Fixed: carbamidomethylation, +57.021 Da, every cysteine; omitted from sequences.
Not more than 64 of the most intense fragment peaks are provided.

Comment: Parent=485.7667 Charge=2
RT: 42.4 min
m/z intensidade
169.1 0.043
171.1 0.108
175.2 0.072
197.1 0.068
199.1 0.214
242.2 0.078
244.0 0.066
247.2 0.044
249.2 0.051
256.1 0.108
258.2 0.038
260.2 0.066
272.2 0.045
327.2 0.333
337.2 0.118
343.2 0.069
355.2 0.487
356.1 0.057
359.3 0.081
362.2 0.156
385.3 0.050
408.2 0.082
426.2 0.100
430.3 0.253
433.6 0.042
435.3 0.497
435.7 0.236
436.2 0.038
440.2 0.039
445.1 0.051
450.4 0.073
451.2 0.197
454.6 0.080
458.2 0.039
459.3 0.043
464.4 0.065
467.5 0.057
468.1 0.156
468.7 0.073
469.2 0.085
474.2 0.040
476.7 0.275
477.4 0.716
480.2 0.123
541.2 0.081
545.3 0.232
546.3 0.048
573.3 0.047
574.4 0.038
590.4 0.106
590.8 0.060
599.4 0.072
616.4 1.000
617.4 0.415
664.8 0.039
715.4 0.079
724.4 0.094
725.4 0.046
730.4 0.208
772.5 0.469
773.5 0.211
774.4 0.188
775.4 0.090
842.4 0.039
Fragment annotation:
175.2: y1
359.3: y3
430.3: y4
545.3: y5
616.4: y6
715.4: y7
772.5: y8
435.3: y9^2
199.1: b2
256.1: b3
355.2: b4
426.2: b5
541.2: b6
599.4: y6-NH3
337.2: b4-H2O
408.2: b5-H2O
171.1: a2
327.2: a4
476.7: parent-H2O^2
356.1: b4 M+1
546.3: y5 M+1
617.4: y6 M+1
773.5: y8 M+1
Peptide: TPGVADAALR
ID confidence: confident
Modifications: none
Elemental formula: C41H71N13O14
Bonds covered: 8 of 9
Taxon: Prymnesium parvum
Measured neutral mass: 969.519 Da
Residues whose order the peaks leave open: A8-L9

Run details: Source organism: Prymnesium parvum. Experimental condition: strain: 12B1; material: lyophilized cell pellet; extract: tryptic peptides (urea/SDS lysate). enzyme=trypsin. MS2 spectra: CID, acquired on Orbitrap Fusion. Fragment masses are of low resolution, good to about 0.5 m/z.